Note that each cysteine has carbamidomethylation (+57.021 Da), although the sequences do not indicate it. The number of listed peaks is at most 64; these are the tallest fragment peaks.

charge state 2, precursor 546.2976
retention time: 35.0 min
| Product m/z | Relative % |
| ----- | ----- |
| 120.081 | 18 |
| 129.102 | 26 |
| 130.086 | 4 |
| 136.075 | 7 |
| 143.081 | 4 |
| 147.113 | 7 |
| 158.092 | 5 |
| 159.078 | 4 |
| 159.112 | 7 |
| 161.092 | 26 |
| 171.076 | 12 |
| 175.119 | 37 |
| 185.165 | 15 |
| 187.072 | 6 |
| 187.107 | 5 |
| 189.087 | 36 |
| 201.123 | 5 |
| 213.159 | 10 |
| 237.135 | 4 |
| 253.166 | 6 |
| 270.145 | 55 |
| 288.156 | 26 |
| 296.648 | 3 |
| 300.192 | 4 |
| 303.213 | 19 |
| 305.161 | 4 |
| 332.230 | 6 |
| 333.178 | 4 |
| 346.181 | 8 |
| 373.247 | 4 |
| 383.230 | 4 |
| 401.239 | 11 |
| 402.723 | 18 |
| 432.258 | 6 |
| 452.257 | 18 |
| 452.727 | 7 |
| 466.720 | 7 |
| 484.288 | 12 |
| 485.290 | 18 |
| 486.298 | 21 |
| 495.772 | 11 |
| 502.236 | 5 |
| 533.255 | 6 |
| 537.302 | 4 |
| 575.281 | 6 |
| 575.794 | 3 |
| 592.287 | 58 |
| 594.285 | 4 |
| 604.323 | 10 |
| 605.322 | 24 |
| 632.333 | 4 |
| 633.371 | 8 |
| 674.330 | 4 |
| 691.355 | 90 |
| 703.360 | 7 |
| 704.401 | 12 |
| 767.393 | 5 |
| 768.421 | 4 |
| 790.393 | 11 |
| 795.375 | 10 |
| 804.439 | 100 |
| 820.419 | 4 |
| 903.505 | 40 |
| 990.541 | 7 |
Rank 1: TSVLVCEKR [99%]
Error: +0.2 ppm | Matched intensity: 69% | Stretches of unproven order: none
Identified fragments: 158.092 (y1-NH3), 159.112 (internal SV-CO), 161.092 (a2), 171.076 (b2-H2O), 175.119 (y1), 185.165 (internal VL-CO), 187.107 (internal SV), 189.087 (b2), 213.159 (internal VL), 270.145 (b3-H2O), 288.156 (b3), 296.648 (y4 2+), 300.192 (internal SVL), 303.213 (y2), 346.181 (y5 2+), 373.247 (a4), 383.230 (b4-H2O), 401.239 (b4), 402.723 (y6 2+), 432.258 (y3), 452.257 (y7 2+), 495.772 (y8 2+), 502.236 (internal LVCE), 592.287 (y4), 674.330 (y5-NH3), 691.355 (y5), 804.439 (y6), 903.505 (y7), 990.541 (y8)

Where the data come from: The sample analysed here came from Dicentrarchus labrax. Experimental condition: material: blood serum. Protease used: trypsin. The instrument in this experiment was Orbitrap Exploris 480.